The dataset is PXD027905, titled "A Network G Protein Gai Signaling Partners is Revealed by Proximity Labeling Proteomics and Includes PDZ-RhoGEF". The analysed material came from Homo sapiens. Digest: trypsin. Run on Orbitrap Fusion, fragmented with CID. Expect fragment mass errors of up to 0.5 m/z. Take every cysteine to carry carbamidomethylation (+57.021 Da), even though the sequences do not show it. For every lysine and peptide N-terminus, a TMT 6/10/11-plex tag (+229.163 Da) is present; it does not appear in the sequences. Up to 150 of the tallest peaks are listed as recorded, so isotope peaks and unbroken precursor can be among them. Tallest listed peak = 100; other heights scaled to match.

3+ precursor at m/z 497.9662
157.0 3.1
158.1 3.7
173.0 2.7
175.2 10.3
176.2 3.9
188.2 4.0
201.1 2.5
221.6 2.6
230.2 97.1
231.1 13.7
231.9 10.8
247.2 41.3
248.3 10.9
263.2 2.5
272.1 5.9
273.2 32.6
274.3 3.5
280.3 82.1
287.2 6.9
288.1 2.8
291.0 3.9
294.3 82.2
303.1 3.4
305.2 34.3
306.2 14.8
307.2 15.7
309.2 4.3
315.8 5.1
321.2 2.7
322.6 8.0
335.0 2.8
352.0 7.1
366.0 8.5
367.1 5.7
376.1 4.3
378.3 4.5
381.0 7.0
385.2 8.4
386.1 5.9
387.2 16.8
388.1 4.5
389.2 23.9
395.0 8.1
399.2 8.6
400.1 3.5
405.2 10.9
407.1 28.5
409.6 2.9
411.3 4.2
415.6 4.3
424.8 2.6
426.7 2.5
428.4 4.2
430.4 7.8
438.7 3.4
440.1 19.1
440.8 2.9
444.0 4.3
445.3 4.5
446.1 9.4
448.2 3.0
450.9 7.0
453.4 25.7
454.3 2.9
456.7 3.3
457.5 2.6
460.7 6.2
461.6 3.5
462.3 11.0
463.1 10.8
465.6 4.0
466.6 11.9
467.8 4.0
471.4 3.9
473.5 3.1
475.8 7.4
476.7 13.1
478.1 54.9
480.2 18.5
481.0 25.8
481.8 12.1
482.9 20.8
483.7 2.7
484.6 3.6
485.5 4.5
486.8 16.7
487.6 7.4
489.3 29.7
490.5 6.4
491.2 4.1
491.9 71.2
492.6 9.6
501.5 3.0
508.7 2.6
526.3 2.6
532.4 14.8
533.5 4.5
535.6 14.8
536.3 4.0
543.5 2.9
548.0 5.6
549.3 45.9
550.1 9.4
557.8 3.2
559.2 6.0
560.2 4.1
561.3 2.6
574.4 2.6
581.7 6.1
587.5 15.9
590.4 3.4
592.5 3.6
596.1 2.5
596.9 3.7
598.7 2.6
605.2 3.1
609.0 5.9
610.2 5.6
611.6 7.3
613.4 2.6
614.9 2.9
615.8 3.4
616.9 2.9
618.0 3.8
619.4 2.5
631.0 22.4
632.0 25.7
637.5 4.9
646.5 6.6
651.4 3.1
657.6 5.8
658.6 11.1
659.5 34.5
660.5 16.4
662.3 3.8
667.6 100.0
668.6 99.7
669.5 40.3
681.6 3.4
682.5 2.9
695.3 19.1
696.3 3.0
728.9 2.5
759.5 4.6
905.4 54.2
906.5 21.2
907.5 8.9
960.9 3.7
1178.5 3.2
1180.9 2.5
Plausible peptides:
* KPLYHYGR, secure
Mods: only the fixed ones | Monoisotopic mass: 1490.8764 Da | Intensity explained: 27% | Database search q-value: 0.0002 | From protein: Misshapen-like kinase 1 (MINK1, Q8N4C8) | Location: 502-509 | Species: Homo sapiens | Precursor neutral mass: 1490.877 Da | Order not shown by the fragments: none
Peak identities:
175.2,y1
395.0,y3
532.4,y4
695.3,y5
405.2,y6++
905.4,y7
453.4,y7++
587.5,b1
294.3,b1++
399.2,b3++
481.0,b4++
549.3,b5++
631.0,b6++
659.5,b7++
440.1,b7+++
491.9,p-H2O+++
533.5,y4 isotope
696.3,y5 isotope
906.5,y7 isotope